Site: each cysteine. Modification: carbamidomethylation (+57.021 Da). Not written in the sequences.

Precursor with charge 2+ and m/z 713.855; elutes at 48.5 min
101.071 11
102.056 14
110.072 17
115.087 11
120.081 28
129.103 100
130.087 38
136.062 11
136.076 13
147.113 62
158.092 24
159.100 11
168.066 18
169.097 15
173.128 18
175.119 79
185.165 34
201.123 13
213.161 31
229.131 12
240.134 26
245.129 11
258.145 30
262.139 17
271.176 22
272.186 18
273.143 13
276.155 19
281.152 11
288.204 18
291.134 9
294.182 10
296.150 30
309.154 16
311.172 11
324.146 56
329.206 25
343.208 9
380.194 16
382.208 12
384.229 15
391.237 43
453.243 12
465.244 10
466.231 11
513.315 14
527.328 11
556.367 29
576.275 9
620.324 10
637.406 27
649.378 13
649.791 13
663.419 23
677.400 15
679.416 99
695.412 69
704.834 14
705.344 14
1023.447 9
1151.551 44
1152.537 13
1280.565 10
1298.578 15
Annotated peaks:
* 147.113 = y1 +K
* 276.155 = y2 +E
* 1298.578 = y11
* 1151.551 = b10
* 576.275 = b10^2+
* 129.103 = y1-18
* 130.087 = y1-17
* 258.145 = y2-18
* 704.834 = prec-18^2+
* 705.344 = prec-17^2+
* 102.056 = imm(E)
* 120.081 = imm(F)
Interpretation: KFDDGRVAFDEK 90%
Chemical formula: C63H95N17O21
Calculated mass: 1425.6888 Da
Intensity explained: 26%
Bond coverage: 3 of 11
Precursor neutral mass: 1425.695 Da
Residues the ladder does not order: F2-D10

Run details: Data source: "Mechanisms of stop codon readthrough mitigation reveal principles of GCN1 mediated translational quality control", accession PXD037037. The study covers Caenorhabditis elegans and Homo sapiens. Proteins were proteolysed with trypsin. The spectra come from Q Exactive HF, and fragmentation was by HCD.